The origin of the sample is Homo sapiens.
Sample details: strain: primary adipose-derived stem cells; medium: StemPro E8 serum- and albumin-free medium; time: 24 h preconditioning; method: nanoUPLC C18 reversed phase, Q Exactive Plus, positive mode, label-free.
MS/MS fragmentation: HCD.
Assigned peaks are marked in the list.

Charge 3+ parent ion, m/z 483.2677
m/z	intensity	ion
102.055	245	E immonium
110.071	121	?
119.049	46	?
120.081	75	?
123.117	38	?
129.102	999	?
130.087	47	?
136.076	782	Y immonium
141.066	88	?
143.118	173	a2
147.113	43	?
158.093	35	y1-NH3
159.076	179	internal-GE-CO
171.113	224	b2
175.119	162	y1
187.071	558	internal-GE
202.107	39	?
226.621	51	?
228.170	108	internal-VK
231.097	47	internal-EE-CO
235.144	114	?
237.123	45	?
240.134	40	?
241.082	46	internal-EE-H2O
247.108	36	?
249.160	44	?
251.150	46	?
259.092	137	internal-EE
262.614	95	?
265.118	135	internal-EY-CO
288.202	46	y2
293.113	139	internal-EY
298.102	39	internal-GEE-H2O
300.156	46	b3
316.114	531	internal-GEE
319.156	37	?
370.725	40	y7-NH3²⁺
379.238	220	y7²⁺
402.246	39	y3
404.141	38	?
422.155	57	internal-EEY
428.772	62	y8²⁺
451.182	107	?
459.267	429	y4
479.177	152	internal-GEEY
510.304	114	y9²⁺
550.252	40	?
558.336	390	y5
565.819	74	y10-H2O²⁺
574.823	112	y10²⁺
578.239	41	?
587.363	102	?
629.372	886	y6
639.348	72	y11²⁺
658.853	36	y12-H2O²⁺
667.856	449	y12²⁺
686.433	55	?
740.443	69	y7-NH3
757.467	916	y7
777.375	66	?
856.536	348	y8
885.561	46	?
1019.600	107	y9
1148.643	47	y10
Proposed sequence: LGEEYVKAVGNLR, very high, 99%
Mods: none; Theoretical neutral mass: 1446.7831 Da; Explained intensity: 77%; Cleavages seen: 12 of 12; Source protein: Serotransferrin (TF, P02787); Protein positions: 670-682; Order not shown by the fragments: none